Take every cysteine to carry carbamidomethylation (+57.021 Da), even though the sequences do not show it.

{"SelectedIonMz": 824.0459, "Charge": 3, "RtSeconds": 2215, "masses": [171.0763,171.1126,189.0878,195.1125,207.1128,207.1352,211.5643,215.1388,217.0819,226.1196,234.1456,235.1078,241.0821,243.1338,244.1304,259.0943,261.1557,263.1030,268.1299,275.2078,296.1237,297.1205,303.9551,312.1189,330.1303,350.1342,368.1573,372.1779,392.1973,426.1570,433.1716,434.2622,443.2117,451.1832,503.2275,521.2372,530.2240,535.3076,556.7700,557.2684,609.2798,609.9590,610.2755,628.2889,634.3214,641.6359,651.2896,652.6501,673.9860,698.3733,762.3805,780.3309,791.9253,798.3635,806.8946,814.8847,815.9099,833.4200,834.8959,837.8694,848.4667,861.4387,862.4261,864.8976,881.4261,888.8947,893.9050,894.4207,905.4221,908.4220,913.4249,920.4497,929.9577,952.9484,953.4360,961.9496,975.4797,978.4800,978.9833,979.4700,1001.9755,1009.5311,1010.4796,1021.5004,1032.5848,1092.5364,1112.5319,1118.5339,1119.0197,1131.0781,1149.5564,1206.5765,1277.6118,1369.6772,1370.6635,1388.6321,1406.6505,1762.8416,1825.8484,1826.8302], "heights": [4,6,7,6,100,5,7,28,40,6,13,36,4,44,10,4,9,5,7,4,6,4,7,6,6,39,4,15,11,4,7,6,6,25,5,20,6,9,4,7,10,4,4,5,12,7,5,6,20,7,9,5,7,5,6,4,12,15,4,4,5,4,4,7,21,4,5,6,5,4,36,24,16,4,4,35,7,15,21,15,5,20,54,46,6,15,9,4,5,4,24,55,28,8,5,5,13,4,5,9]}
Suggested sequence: SFDTPPPPM(+15.99)DEKHNYYTSISK
Match confidence: firm, 99%
Next best: n/a
Source protein: Phosphoglycerate mutase 2 (Pgam2, O70250); Protein's organism: Mus musculus; Measured neutral mass: 2469.116 Da; Order not shown by the fragments: S1-F2, P8-D10, E11-K12, S18-I19, S20-K21
Annotated peaks: 207.11: a2 | 234.15: y2 | 235.11: b2 | 350.13: b3 | 433.17: b4-H2O | 434.26: y4 | 451.18: b4 | 530.22: b5-H2O | 535.31: y5 | 556.77: y9^2 | 698.37: y6 | 861.44: y7 | 864.90: y14^2 | 881.43: y15-CH4SO^2 | 913.42: y15^2 | 929.96: y16-CH4SO^2 | 952.95: y16-H2O^2 | 953.44: y16-NH3^2 | 961.95: y16^2 | 975.48: y8 | 978.48: y17-CH4SO^2 | 978.98: y17-CH4SO^2+i | 1001.98: y17-NH3^2 | 1010.48: y17^2 | 1112.53: y9 | 1369.68: y11 | 1825.85: y15
Another precursor seems to contribute: LEEAGGATSAQIEMNK, 2+, precursor 824.90. Ions: 243.13: b2 | 261.16: y2 | 372.18: b3 | 392.20: y3 | 443.21: b4 | 521.24: y4 | 634.32: y5 | 762.38: y6 | 833.42: y7 | 920.45: y8 | 1021.50: y9 | 1092.54: y10 | 1149.56: y11 | 1206.58: y12 | 1277.61: y13 | 1388.63: b14

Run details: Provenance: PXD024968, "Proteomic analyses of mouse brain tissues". The sample under study is from Mus musculus. The sample was digested using trypsin. Instrument: Q Exactive HF; fragmentation: HCD.